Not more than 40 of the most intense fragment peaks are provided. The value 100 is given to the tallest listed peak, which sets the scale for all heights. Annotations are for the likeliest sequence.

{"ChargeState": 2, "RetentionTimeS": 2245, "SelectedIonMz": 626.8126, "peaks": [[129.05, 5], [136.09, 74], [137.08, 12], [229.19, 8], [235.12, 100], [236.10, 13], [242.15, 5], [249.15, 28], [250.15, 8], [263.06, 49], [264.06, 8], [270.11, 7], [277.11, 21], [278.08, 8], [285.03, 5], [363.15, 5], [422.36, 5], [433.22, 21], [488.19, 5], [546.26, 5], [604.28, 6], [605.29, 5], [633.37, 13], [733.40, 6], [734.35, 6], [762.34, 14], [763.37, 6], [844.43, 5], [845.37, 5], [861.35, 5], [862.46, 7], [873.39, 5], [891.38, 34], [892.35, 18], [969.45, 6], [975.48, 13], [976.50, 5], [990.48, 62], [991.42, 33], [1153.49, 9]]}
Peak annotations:
y2 +DK(+8.01) 270.11
y3 +Y 433.22
y4 +I 546.26
y5 +S 633.37
y6 +E 762.34
y7 +E 891.38
y8 +V 990.48
y9 +Y 1153.49
b2 +VY 263.06
y7-H2O 873.39
a2 235.12
immonium Y 136.09
y6 13C 763.37
y7 13C 892.35
y8 13C 991.42
Top hit: VYVEESIYDK(+8.01)
Assignment confidence: confident, 99%
Modified residues: a heavy SILAC label on K10
Formula: C51[13C]6H85N9[15N]2O20
Precursor mass error: -0.6 ppm
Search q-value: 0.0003
Source protein: Potassium-activated aldehyde dehydrogenase, mitochondrial (ALD4, P46367)
Position in protein: 330-339
Species: Saccharomyces cerevisiae
Observed mass: 1251.611 Da

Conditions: The biological source of the sample is Saccharomyces cerevisiae. The sample: material: chromatin fraction. Proteolytic enzyme: trypsin. The mass spectrometer used was Orbitrap Fusion, with HCD as the fragmentation method. Fragment tolerance: 0.5 m/z.